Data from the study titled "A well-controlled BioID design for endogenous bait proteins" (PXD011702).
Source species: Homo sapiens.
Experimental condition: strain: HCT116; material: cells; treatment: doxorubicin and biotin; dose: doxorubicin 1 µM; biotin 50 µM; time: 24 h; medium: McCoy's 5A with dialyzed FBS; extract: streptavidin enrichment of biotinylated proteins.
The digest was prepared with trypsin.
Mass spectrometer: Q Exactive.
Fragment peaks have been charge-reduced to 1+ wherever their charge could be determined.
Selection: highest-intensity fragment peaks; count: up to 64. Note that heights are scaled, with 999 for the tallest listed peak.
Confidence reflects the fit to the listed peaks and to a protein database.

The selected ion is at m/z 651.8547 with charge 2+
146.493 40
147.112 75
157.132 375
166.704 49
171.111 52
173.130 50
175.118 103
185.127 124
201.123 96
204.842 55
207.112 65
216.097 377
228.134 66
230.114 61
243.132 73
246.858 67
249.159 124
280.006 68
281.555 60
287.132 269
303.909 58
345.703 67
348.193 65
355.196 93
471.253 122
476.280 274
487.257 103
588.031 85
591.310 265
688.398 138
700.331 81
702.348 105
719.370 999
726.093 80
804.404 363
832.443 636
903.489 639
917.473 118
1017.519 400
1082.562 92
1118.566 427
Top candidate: ALTNAIQDSLTR [near certain]
Formula: C54H95N17O20
Calculated mass: 1301.6939 Da
Bond coverage: 8 of 11
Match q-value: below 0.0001
From protein: Valine--tRNA ligase (VARS1, P26640)
Position in protein: 355-366
Precursor neutral mass: 1301.695 Da
Specificity: one end was not made by the enzyme
Marked peaks: 175.118 y1+, 476.280 y4+, 591.310 y5+, 719.370 y6+, 832.443 y7+, 903.489 y8+, 1017.519 y9+, 1118.566 y10+, 185.127 b2+, 471.253 b5+, 702.348 y6-NH3+, 157.132 a2+, 201.123 int. SL, 216.097 int. TN, 287.132 int. TNA